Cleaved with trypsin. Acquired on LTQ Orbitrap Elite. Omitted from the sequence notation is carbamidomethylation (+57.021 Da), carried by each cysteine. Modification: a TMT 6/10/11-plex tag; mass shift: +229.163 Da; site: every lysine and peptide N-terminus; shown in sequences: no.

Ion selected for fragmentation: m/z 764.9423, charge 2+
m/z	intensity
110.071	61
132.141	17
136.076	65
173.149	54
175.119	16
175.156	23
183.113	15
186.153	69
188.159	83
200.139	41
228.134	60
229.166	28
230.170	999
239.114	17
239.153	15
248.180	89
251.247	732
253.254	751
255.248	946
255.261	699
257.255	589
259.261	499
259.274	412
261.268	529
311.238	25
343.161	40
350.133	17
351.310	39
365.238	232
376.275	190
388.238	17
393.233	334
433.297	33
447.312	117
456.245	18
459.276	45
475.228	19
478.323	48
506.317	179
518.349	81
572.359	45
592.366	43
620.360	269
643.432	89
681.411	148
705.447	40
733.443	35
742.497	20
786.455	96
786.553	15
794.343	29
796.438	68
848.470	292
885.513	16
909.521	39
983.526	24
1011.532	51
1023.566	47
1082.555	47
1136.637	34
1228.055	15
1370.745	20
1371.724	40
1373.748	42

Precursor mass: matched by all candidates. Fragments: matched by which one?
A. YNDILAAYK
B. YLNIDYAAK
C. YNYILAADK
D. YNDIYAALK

Candidate B. Matching the b and y ions to the spectrum gives 5 for A, 13 for B, 3 for C and 3 for D.

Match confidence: 0.99
Annotation:
- 136.076: imm. Y
- 230.170: intact tag
- 343.161: int NID
- 350.133: int DYA
- 365.238: a1
- 376.275: y1
- 393.233: b1
- 447.312: y2
- 456.245: int LNID
- 478.323: a2
- 506.317: b2
- 518.349: y3
- 592.366: a3
- 620.360: b3
- 681.411: y4
- 705.447: a4
- 733.443: b4
- 796.438: y5
- 848.470: b5
- 909.521: y6
- 1011.532: b6
- 1023.566: y7